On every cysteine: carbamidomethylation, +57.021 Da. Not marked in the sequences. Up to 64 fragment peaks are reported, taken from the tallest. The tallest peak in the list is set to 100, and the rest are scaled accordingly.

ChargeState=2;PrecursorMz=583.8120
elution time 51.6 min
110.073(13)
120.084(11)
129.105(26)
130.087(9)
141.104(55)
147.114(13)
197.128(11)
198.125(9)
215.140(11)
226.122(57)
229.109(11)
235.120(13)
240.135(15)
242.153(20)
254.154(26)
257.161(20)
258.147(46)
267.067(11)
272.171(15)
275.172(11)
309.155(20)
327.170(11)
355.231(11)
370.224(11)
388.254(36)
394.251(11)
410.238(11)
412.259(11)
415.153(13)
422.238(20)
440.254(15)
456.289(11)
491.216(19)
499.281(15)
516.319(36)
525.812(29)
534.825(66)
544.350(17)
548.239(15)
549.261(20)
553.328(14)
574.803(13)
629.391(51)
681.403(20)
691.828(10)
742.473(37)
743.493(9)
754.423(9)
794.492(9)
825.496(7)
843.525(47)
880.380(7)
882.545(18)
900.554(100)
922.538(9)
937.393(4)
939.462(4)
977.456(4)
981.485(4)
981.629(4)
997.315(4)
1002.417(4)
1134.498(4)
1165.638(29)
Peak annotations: 900.554 (y8), 534.825 (precursor-H3PO4++), 226.122 (b3-H3PO4), 629.391 (y5), 843.525 (y7), 258.147 (y2-NH3), 742.473 (y6), 388.254 (y3), 516.319 (y4), 257.161 (y2-H2O), 681.403 (b7-H3PO4), 882.545 (y8-H2O), 440.254 (b5-H3PO4), 499.281 (y4-NH3), 553.328 (b6-H3PO4), 574.803 (precursor-H2O++), 147.114 (y1), 355.231 (LIQ internal), 197.128 (TL-H2O internal), 215.140 (TL internal), 275.172 (y2), 327.170 (b4-H3PO4), 130.087 (y1-NH3), 922.538 (b9-H3PO4), 794.492 (b8-H3PO4)
Likeliest peptide: S(+79.97)VGTLIQLQK
Probability correct: 99%
Mods: phosphorylation on S1
Theoretical neutral mass: 1165.6108 Da
Cleavages seen: 8 of 9
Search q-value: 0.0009
Precursor neutral mass: 1165.609 Da
Order not fixed by the main ion series: S1-V2

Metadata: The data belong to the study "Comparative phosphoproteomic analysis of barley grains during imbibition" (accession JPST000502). Sample details: organism: Hordeum vulgare; strain: Golden Promise; material: embryo; extract: phosphopeptide enrichment (HAMMOC, titania). Peptides were produced with trypsin as the protease. The measurements were made on TripleTOF 5600.